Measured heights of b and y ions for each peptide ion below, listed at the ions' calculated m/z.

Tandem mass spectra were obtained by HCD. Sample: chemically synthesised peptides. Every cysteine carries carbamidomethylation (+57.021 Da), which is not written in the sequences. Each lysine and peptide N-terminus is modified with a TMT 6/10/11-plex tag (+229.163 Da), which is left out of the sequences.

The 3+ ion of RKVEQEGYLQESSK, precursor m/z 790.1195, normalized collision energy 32
372.268 (0.051) (b2++), 376.276 (0.308) (y1+), 386.271 (0.038) (b1+), 404.224 (0.064) (y5++), 421.802 (0.064) (b3++), 463.308 (0.372) (y2+),
486.324 (0.539) (b4++), 550.340 (1.000) (y3+), 614.874 (0.680) (b6++), 643.385 (0.436) (b7++), 679.382 (0.718) (y4+), 724.917 (0.910) (b8++),
781.459 (0.808) (b9++), 807.441 (0.680) (y5+), 845.488 (0.731) (b10++), 910.009 (0.628) (b11++), 920.525 (0.385) (y6+), 953.525 (0.256) (b12++),
971.640 (0.064) (b4+), 992.044 (0.090) (y13++), 997.041 (0.103) (b13++), 1083.588 (0.115) (y7+), 1140.610 (0.321) (y8+), 1228.741 (0.064) (b6+),
1269.652 (0.064) (y9+), 1285.763 (0.064) (b7+), 1397.711 (0.115) (y10+)

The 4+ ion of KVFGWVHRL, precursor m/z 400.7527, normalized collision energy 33
213.135 (0.150) (y3++), 262.669 (0.040) (y4++), 288.203 (0.100) (y2+), 294.218 (0.090) (b1++), 343.752 (0.270) (b2++), 417.286 (0.350) (b3++),
425.262 (0.800) (y3+), 445.797 (1.000) (b4++), 524.330 (0.370) (y4+), 538.836 (0.250) (b5++), 587.428 (0.010) (b1+), 588.371 (0.020) (b6++),
710.410 (0.030) (y5+), 767.431 (0.040) (y6+), 890.586 (0.040) (b4+)

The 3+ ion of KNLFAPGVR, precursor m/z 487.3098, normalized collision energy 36
175.119 (0.940) (y1+), 214.634 (0.050) (y4++), 274.187 (0.030) (y2+), 294.218 (0.220) (b1++), 331.209 (0.040) (y3+), 351.239 (0.430) (b2++),
407.781 (0.590) (b3++), 428.262 (0.390) (y4+), 481.315 (0.870) (b4++), 499.299 (0.270) (y5+), 516.834 (1.000) (b5++), 565.360 (0.080) (b6++),
587.428 (0.040) (b1+), 593.871 (0.940) (b7++), 643.405 (0.240) (b8++), 646.367 (0.370) (y6+), 701.471 (0.040) (b2+), 759.451 (0.110) (y7+),
814.555 (0.030) (b3+), 873.494 (0.230) (y8+), 961.624 (0.070) (b4+), 1032.661 (0.080) (b5+), 1186.735 (0.020) (b7+)

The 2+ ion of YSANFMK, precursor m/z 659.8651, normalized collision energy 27
376.276 (0.730) (y1+), 393.234 (1.000) (b1+), 480.266 (0.390) (b2+), 507.316 (0.440) (y2+), 551.303 (0.350) (b3+), 654.385 (0.330) (y3+),
665.346 (0.360) (b4+), 768.428 (0.300) (y4+), 812.414 (0.280) (b5+), 839.465 (0.240) (y5+), 926.497 (0.670) (y6+), 943.455 (0.190) (b6+)

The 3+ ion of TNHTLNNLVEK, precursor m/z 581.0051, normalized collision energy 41
291.664 (0.610) (b3++), 331.218 (0.090) (b1+), 342.187 (0.780) (b4++), 376.276 (0.630) (y1+), 398.729 (0.110) (b5++), 445.261 (0.780) (b2+),
455.751 (0.370) (b6++), 505.318 (1.000) (y2+), 512.772 (0.280) (b7++), 569.314 (0.020) (b8++), 582.320 (0.510) (b3+), 604.387 (0.790) (y3+),
683.367 (0.190) (b4+), 717.471 (0.170) (y4+), 796.451 (0.080) (b5+), 831.514 (0.080) (y5+), 910.494 (0.060) (b6+), 945.557 (0.090) (y6+),
1024.537 (0.040) (b7+), 1058.641 (0.030) (y7+)

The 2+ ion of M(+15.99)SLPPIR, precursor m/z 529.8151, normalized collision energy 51
175.119 (1.000) (y1+), 288.203 (0.030) (y2+), 377.206 (0.060) (b1+), 385.256 (0.110) (y3+), 464.238 (0.210) (b2+), 482.309 (0.450) (y4+),
577.322 (0.100) (b3+), 595.393 (0.370) (y5+), 682.425 (0.180) (y6+)

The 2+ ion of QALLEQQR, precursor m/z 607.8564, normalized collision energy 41
175.119 (1.000) (y1+), 303.178 (0.080) (y2+), 358.229 (0.420) (b1+), 429.266 (0.520) (b2+), 431.236 (0.270) (y3+), 542.350 (0.730) (b3+),
560.279 (0.100) (y4+), 655.434 (0.410) (b4+), 673.363 (0.090) (y5+), 784.477 (0.300) (b5+), 786.447 (0.100) (y6+), 857.484 (0.230) (y7+),
912.535 (0.070) (b6+)

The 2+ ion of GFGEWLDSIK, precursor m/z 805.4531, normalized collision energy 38
287.192 (0.400) (b1+), 376.276 (1.000) (y1+), 434.260 (0.250) (b2+), 489.360 (0.190) (y2+), 491.282 (0.180) (b3+), 576.392 (0.960) (y3+),
620.324 (0.590) (b4+), 691.419 (0.250) (y4+), 804.503 (0.170) (y5+), 806.403 (0.280) (b5+), 919.488 (0.140) (b6+), 990.582 (0.130) (y6+),
1034.514 (0.490) (b7+), 1119.625 (0.030) (y7+), 1121.547 (0.150) (b8+), 1176.646 (0.070) (y8+), 1234.631 (0.070) (b9+), 1323.715 (0.030) (y9+)

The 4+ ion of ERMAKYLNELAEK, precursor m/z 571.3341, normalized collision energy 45
258.161 (0.090) (b2++), 358.888 (0.020) (b5+++), 359.213 (0.100) (b1+), 376.276 (0.910) (y1+), 413.242 (0.080) (b6+++), 450.937 (0.090) (b7+++),
488.951 (0.280) (b8+++), 505.318 (0.680) (y2+), 515.314 (0.170) (b2+), 523.308 (0.230) (y7++), 531.966 (0.220) (b9+++), 537.828 (0.100) (b5++),
569.660 (0.020) (b10+++), 576.355 (1.000) (y3+), 619.360 (0.200) (b6++), 646.354 (0.070) (b3+), 675.902 (0.130) (b7++), 689.440 (0.180) (y4+),
717.392 (0.140) (b4+), 732.924 (0.510) (b8++), 797.445 (0.220) (b9++), 818.482 (0.040) (y5+), 853.987 (0.040) (b10++), 932.525 (0.040) (y6+)

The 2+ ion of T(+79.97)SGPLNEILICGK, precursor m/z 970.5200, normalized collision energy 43
376.276 (0.420) (y1+), 411.184 (0.170) (b1+), 433.297 (0.630) (y2+), 498.216 (0.050) (b2+), 555.238 (0.090) (b3+), 593.328 (1.000) (y3+),
706.412 (0.500) (y4+), 765.375 (0.040) (b5+), 819.496 (0.440) (y5+), 879.417 (0.040) (b6+), 932.580 (0.180) (y6+), 1008.460 (0.050) (b7+),
1061.623 (0.070) (y7+), 1175.666 (0.050) (y8+), 1385.802 (0.030) (y10+)

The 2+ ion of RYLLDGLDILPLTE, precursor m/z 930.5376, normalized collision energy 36
148.060 (0.050) (y1+), 249.108 (0.220) (y2+), 362.192 (0.020) (y3+), 386.271 (0.020) (b1+), 459.245 (0.180) (y4+), 530.821 (0.020) (b7++),
549.335 (0.010) (b2+), 572.329 (0.030) (y5+), 588.335 (1.000) (b8++), 644.877 (0.240) (b9++), 701.419 (0.130) (b10++), 749.945 (0.020) (b11++),
775.503 (0.020) (b4+), 890.530 (0.210) (b5+), 1060.635 (0.010) (b7+), 1175.662 (0.220) (b8+), 1288.746 (0.070) (b9+), 1401.830 (0.050) (b10+)

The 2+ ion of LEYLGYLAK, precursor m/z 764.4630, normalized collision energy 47
343.254 (0.560) (b1+), 376.276 (0.350) (y1+), 447.313 (0.270) (y2+), 472.297 (1.000) (b2+), 560.397 (0.120) (y3+), 593.339 (0.040) (y8++),
635.360 (0.390) (b3+), 723.460 (0.050) (y4+), 748.444 (0.150) (b4+), 780.482 (0.100) (y5+), 805.466 (0.280) (b5+), 893.566 (0.030) (y6+),
968.529 (0.070) (b6+), 1056.629 (0.010) (y7+), 1081.613 (0.010) (b7+)

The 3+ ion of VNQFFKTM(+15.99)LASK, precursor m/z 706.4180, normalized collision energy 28
329.239 (1.000) (b1+), 376.276 (0.300) (y1+), 443.282 (0.240) (b2+), 463.308 (0.490) (y2+), 534.345 (0.520) (y3+), 571.340 (0.220) (b3+),
611.871 (0.800) (b6++), 626.889 (0.310) (y7++), 647.429 (0.480) (y4+), 662.395 (1.000) (b7++), 718.409 (0.190) (b4+), 735.913 (0.450) (b8++),
773.957 (0.190) (y9++), 792.455 (0.410) (b9++), 794.464 (0.140) (y5+), 865.477 (0.130) (b5+), 871.489 (0.080) (b11++), 895.008 (0.550) (y11++),
895.512 (0.740) (y6+)

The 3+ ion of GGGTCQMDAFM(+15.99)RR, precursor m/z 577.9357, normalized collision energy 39
166.114 (0.135) (y2++), 175.119 (0.885) (y1+), 287.192 (0.058) (b1+), 313.166 (0.019) (y4++), 331.220 (0.058) (y2+), 344.213 (0.096) (b2+),
348.684 (0.442) (y5++), 401.235 (0.365) (b3+), 502.282 (1.000) (b4+), 662.313 (0.519) (b5+), 696.361 (0.038) (y5+), 779.344 (0.038) (b12++),
790.372 (0.423) (b6+), 921.412 (0.038) (b7+), 1036.439 (0.385) (b8+), 1107.476 (0.038) (b9+)